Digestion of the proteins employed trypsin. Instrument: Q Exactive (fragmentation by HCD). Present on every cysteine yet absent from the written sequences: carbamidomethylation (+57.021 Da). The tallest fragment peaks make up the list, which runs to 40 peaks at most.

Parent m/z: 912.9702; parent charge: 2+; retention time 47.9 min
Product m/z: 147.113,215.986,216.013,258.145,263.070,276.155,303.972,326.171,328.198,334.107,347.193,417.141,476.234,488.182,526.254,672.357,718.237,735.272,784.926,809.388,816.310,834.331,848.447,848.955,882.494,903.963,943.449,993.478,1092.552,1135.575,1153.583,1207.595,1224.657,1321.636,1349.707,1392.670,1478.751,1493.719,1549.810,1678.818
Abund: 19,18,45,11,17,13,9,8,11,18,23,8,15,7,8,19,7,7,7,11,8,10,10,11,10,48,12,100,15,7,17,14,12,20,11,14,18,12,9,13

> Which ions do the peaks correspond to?
y1 +K 147.113, y2 +E 276.155, y3 +A 347.193, y4 +E 476.234, y6 +PV 672.357, y8 +PL 882.494, y11 +GER 1224.657, y16 2+ 848.447, b9 943.449, b11 +PL 1153.583, b13 +PV 1349.707, b14 +E 1478.751, b16 +AE 1678.818, y2-H2O 258.145, b11-H2O 1135.575, prec-H2O 2+ 903.963, PVE internal 326.171, PVEAE internal 526.254, y16 2+ isotope 848.955

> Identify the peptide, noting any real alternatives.
EGATLEGERPLPVEAEK (0.99)